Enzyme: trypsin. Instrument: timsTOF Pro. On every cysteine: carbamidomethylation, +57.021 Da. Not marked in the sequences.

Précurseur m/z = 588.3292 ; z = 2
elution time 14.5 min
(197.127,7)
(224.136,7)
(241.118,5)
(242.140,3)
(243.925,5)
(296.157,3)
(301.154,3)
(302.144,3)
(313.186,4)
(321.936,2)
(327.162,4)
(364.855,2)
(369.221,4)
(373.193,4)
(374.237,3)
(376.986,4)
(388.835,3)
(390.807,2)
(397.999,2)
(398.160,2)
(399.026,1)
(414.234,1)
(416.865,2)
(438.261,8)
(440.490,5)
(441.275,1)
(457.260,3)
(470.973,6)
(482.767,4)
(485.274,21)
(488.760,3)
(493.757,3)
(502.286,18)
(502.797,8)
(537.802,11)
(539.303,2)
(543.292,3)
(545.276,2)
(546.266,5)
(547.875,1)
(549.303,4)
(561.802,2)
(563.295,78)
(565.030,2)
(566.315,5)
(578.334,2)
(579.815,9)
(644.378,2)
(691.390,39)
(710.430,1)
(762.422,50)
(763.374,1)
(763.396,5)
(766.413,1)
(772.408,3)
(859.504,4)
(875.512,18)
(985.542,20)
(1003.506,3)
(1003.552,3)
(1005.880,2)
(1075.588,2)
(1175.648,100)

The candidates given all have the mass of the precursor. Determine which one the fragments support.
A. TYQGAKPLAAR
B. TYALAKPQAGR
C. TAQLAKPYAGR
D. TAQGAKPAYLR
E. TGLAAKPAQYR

Answer: C, TAQLAKPYAGR.

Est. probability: 99%
Annotation: 301.154 (b3), 313.186 (int(AQL)), 414.234 (b4), 438.261 (y8(2+)), 485.274 (b5), 502.286 (y9(2+)), 537.802 (y10(2+)), 546.266 (y5-NH3), 563.295 (y5), 579.815 (prec-NH3(2+)), 691.390 (y6), 710.430 (b7), 762.422 (y7), 875.512 (y8), 1003.552 (y9), 1175.648 (prec)